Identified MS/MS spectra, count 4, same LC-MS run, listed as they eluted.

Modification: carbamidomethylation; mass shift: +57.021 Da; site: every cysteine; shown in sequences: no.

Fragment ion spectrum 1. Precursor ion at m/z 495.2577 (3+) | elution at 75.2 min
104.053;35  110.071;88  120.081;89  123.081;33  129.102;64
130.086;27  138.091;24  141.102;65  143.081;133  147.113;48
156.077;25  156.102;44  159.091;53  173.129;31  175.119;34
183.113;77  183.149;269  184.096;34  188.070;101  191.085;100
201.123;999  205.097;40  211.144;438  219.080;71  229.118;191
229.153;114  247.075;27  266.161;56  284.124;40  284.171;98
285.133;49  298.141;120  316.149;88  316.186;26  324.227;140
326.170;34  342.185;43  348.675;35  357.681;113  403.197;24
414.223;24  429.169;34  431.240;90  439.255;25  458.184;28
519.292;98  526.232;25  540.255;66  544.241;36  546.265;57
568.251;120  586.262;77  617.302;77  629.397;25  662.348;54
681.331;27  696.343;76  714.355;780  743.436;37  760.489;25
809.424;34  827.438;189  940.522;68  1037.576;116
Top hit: N(+0.98)LSMPLLPADFHK
Estimated probability: 0.99
Molecular formula: C68H106N16O19S; Matched intensity: 79%; Bond coverage: 11 of 12; Source protein: Heparin cofactor 2 (SERPIND1, P05546); Measured neutral mass: 1482.751 Da
Fragment assignments: 104.05 Imm-M, 110.07 Imm-H, 120.08 Imm-F, 129.10 y1-18, 130.09 y1-17, 147.11 y1, 183.15 int. PL-28, 191.09 int. SM-28, 201.12 a2, 211.14 int. PL, 219.08 int. SM, 229.12 b2, 266.16 y2-18, 284.12 int. PAD, 284.17 y2, 285.13 int. FH, 298.14 b3-18, 316.15 b3, 324.23 int. PLL, 342.19 int. MPL, 348.68 y6-18^2, 357.68 y6^2, 414.22 y7^2, 431.24 y3, 519.29 y9^2, 526.23 b5-18, 544.24 b5, 546.27 y4, 568.25 int. PADFH, 617.30 y5, 696.34 y6-18, 714.36 y6, 809.42 y7-18, 827.44 y7, 940.52 y8, 1037.58 y9

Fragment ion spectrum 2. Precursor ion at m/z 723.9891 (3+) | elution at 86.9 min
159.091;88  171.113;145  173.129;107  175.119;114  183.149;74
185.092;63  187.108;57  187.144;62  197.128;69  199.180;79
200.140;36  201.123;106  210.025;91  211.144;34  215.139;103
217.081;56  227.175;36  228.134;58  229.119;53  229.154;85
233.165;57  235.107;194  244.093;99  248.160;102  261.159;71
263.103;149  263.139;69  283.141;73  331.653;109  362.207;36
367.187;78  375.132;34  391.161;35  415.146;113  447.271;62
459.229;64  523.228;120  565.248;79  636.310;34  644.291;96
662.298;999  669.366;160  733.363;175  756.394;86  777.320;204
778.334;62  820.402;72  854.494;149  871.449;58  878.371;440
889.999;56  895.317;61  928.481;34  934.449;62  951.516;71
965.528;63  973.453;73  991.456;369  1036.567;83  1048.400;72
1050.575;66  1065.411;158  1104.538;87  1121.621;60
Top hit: GLFDEEMNEILTDPSDDTK selected as M+1
Estimated probability: 0.90
Molecular formula: C91H141N21O38S; Matched intensity: 60%; Bond coverage: 8 of 18; Source protein: Plectin (PLEC, Q15149); Measured neutral mass: 2168.945 Da (M+1 peak)
Fragment assignments: 171.11 b2, 185.09 int. PS, 187.14 int. LT-28, 197.13 int. LT-18, 199.18 int. IL-28, 215.14 int. LT, 217.08 int. TD, 227.18 int. IL, 233.17 int. LF-28, 235.11 int. FD-28, 244.09 int. NE, 248.16 y2, 261.16 int. LF, 263.10 int. FD, 331.65 y6^2, 375.13 int. EMN, 415.15 int. DPSD, 565.25 y5, 644.29 y6-18, 662.30 y6, 777.32 y7, 878.37 y8, 973.45 y9-18, 991.46 y9, 1048.40 b9-17, 1065.41 b9, 1104.54 y10

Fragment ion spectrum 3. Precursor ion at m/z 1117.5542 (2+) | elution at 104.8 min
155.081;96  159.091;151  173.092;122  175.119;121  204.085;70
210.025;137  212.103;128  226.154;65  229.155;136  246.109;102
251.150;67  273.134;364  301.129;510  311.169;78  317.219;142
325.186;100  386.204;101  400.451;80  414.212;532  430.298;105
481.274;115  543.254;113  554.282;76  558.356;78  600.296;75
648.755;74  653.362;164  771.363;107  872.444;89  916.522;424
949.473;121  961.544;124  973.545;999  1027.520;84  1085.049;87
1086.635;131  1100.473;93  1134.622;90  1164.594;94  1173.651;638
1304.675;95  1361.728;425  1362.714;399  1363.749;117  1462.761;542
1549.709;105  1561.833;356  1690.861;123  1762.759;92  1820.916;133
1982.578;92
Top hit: NWIEEVTGMSIGPNFQLGLK selected as M+1
Estimated probability: 0.90
Molecular formula: C101H157N25O30S; Matched intensity: 63%; Bond coverage: 13 of 19; Source protein: Calponin-3 (CNN3, Q15417); Measured neutral mass: 2233.094 Da (M+1 peak)
Fragment assignments: 155.08 int. GP, 159.09 Imm-W, 212.10 int. PN, 273.13 a2, 301.13 b2, 317.22 y3, 414.21 b3, 430.30 y4, 543.25 b4, 558.36 y5, 771.36 b6, 916.52 y8, 973.55 y9, 1086.64 y10, 1173.65 y11, 1361.73 y13, 1462.76 y14, 1561.83 y15, 1690.86 y16

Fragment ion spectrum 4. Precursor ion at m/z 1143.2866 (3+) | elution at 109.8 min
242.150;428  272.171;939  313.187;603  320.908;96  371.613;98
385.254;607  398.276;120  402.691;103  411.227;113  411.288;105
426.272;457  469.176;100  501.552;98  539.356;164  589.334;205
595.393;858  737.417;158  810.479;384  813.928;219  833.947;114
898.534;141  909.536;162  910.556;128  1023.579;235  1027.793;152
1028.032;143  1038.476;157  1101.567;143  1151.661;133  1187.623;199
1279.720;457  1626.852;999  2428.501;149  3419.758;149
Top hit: LQALIYPVLQALDFNTPSYQQNVNTPILPR selected as M+1
Estimated probability: 0.90
Molecular formula: C158H248N40O45; Matched intensity: 74%; Bond coverage: 14 of 29; Source protein: Neutral cholesterol ester hydrolase 1 (NCEH1, Q6PIU2); Measured neutral mass: 3426.838 Da (M+1 peak)
Fragment assignments: 242.15 b2, 272.17 y2, 313.19 b3, 385.25 y3, 398.28 a4, 426.27 b4, 539.36 b5, 595.39 y5, 810.48 y7, 813.93 y14^2, 898.53 b8, 909.54 y8, 1023.58 y9, 1151.66 y10, 1279.72 y11, 1626.85 y14

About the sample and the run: This one is from Homo sapiens. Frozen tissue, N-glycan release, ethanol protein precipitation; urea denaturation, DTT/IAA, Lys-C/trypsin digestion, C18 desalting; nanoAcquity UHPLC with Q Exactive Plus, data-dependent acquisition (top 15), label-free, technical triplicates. Sample details: material: lung tissue; clinical group: lung adenocarcinoma tumor; method: nanoLC-MS/MS, Q Exactive Plus, data-dependent, label-free. The peptides come from proteins digested with trypsin. Ion dissociation was performed by HCD.